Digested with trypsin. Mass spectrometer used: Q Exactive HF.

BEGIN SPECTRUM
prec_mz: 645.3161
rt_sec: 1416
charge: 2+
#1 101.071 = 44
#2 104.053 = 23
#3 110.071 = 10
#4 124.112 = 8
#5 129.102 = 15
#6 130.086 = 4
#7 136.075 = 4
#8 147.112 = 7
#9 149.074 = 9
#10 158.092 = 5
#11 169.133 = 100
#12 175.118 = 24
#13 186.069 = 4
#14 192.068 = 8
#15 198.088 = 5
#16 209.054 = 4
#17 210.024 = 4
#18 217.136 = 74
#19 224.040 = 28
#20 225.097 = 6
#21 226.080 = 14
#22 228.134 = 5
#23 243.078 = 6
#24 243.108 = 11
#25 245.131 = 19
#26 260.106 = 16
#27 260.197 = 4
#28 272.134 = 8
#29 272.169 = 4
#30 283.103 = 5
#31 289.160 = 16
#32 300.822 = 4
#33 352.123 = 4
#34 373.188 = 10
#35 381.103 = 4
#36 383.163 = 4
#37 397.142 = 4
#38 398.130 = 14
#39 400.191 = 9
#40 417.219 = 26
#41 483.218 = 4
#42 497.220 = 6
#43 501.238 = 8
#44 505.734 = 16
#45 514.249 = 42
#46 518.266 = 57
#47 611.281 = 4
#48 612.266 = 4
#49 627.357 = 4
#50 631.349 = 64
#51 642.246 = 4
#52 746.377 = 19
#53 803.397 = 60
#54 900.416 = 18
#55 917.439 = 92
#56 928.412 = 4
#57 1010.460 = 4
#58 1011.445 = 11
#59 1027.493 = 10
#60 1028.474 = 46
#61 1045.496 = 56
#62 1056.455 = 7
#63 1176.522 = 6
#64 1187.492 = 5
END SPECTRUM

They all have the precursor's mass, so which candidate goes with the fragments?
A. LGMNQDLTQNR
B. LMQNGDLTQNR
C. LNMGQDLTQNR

Candidate B: LMQNGDLTQNR. Counting the matched b and y ions gives 7 for A, 11 for B and 8 for C.

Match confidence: 99%
Labelled peaks: 101.07 Q immonium; 104.05 M immonium; 158.09 y(1)-NH3; 175.12 y(1); 217.14 a(2); 243.11 internal QN; 245.13 b(2); 260.11 internal MQ; 272.13 y(2)-NH3; 289.16 y(2); 373.19 b(3); 400.19 y(3)-NH3; 417.22 y(3); 501.24 y(4)-NH3; 514.25 y(9)-H2O^2; 518.27 y(4); 631.35 y(5); 642.25 b(6)-NH3; 746.38 y(6); 803.40 y(7); 900.42 y(8)-NH3; 917.44 y(8); 1027.49 y(9)-H2O; 1028.47 y(9)-NH3; 1045.50 y(9)